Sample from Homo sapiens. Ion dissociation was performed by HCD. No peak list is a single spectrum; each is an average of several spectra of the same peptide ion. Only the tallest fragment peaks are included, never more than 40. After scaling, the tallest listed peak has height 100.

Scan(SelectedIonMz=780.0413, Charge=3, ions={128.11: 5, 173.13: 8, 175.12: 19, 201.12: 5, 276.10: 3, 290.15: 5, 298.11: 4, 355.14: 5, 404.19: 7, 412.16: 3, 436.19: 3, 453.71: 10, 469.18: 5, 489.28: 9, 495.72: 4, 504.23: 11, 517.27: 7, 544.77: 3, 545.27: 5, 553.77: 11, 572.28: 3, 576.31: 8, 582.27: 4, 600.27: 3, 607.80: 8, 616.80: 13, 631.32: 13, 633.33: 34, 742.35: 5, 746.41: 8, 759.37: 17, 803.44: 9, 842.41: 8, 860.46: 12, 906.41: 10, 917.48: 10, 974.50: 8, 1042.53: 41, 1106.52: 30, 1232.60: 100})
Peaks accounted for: 175.12 y1 +R, 290.15 y2 +D, 404.19 y3 +N, 517.27 y4 +L, 631.32 y5 +N, 759.37 y6 +Q, 906.41 y7 +M(+15.99), 453.71 y7^2, 504.23 y8^2 +T, 1106.52 y9 +V, 553.77 y9^2, 1232.60 b13, 616.80 b13^2, 742.35 y6-NH3, 842.41 y7-CH4SO, 495.72 y8-NH3^2, 1042.53 y9-CH4SO, 607.80 b13-H2O^2, 173.13 int(LS-CO), 201.12 int(LS), 276.10 int(M(+15.99)Q)
Proposed peptide: FGGDGGLLSGNEKVTM(+15.99)QNLNDR
Reliability: 0.90
Not ruled out: -
Modified residues: oxidation on M16 | Molecular formula: C96H156N30O36S | Cleavages seen: 9 of 21